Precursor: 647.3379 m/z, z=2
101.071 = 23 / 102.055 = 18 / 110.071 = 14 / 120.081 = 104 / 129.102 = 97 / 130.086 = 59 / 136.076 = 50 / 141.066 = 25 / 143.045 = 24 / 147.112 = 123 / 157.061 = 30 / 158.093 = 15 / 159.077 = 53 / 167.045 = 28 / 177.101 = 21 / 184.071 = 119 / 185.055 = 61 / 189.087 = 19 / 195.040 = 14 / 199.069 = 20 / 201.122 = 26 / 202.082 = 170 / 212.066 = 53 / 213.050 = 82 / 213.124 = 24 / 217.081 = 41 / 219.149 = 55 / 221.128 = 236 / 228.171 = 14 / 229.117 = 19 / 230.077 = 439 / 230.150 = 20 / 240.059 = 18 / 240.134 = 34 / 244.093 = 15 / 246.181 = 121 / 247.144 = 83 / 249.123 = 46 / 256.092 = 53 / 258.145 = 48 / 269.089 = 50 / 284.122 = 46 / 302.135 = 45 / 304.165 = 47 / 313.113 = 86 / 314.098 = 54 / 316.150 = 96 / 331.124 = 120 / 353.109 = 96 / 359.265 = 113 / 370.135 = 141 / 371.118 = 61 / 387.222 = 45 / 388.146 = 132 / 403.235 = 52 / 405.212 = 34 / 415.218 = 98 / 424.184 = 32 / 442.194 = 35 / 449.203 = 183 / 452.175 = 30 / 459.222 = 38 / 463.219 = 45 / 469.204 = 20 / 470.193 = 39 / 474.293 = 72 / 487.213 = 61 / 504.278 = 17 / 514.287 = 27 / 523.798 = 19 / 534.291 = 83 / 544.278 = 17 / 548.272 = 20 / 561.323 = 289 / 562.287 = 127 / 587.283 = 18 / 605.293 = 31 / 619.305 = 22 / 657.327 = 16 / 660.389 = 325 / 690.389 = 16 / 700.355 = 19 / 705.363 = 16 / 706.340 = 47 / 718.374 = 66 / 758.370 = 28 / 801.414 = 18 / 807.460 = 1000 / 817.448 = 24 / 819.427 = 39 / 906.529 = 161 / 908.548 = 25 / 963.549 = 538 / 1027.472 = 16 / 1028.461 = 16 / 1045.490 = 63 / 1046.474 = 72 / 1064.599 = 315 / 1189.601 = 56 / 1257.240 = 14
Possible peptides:
  NDTGVFVSDIVK (prob. 0.99)
Modified residues: none
Molecular formula: C57H92N14O20
Calculated mass: 1292.6612 Da
Precursor error: +0.0 ppm
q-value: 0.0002
Residues whose order the peaks leave open: N1-D2
Interpreted peaks:
147.11 y(1)
246.18 y(2)
359.27 y(3)
474.29 y(4)
561.32 y(5)
660.39 y(6)
807.46 y(7)
906.53 y(8)
963.55 y(9)
1064.60 y(10)
230.08 b(2)
331.12 b(3)
388.15 b(4)
487.21 b(5)
129.10 y(1)-H2O
130.09 y(1)-NH3
228.17 y(2)-H2O
523.80 y(10)-H2O 2+
212.07 b(2)-H2O
213.05 b(2)-NH3
313.11 b(3)-H2O
314.10 b(3)-NH3
370.14 b(4)-H2O
371.12 b(4)-NH3
469.20 b(5)-H2O
202.08 a(2)
459.22 a(5)
141.07 internal TG-H2O
159.08 internal TG
189.09 internal DT-CO
199.07 internal DT-H2O
201.12 internal DI-CO
217.08 internal DT
219.15 internal VF-CO
229.12 internal DI
240.13 internal TGV-H2O
247.14 internal VF
258.15 internal TGV
284.12 internal VSD-H2O
302.14 internal VSD
304.17 internal GVF
316.15 internal SDI
403.24 internal GVFV
405.21 internal TGVF
415.22 internal VSDI
449.20 internal FVSD
120.08 imm F

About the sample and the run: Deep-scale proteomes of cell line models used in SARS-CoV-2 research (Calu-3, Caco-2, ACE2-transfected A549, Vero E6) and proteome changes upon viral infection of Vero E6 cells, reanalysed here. Cleavage enzyme: trypsin. The measurements were made on Orbitrap Fusion Lumos.